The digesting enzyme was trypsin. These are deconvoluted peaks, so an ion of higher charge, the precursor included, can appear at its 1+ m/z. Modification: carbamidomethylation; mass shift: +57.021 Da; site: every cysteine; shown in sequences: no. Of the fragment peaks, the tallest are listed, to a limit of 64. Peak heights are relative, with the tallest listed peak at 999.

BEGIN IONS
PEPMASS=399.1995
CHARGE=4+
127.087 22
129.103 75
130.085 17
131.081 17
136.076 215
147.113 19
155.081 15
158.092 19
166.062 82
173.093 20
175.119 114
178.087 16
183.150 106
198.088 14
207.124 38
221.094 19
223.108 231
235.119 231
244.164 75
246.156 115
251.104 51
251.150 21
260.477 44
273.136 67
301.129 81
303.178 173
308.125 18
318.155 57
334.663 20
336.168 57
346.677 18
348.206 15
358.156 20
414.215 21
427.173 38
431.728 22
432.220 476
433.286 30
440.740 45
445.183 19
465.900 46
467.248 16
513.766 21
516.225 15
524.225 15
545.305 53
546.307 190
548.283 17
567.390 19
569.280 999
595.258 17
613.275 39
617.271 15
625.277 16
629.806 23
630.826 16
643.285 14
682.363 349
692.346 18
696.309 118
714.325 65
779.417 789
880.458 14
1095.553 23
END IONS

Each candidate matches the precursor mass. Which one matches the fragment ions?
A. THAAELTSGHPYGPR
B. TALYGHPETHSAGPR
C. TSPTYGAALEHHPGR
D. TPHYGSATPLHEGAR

The answer is D. The b and y ion matches total 1 for A, 2 for B, 1 for C and 17 for D.

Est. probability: 99%
Ions assigned: 136.076 -> Imm-Y, 155.081 -> int. AT-H2O, 158.092 -> y1-NH3, 173.093 -> int. AT, 175.119 -> y1, 207.124 -> int. PH-CO, 221.094 -> int. YG, 235.119 -> int. PH, 246.156 -> y2, 251.150 -> int. LH, 260.477 -> y7^3, 273.136 -> int. HY-CO, 301.129 -> int. HY, 303.178 -> y3, 308.125 -> int. YGS, 318.155 -> b3-H2O, 336.168 -> b3, 348.206 -> int. PLH, 414.215 -> y4-H2O, 431.728 -> y8-H2O^2, 432.220 -> y4, 440.740 -> y8^2, 445.183 -> int. HYGS, 465.900 -> y13^3, 467.248 -> y9-H2O^2, 548.283 -> y11^2, 569.280 -> y5, 613.275 -> int. PHYGSA, 625.277 -> b6-H2O, 629.806 -> y12^2, 643.285 -> b6, 682.363 -> y6, 696.309 -> b7-H2O, 714.325 -> b7, 779.417 -> y7, 880.458 -> y8, 1095.553 -> y11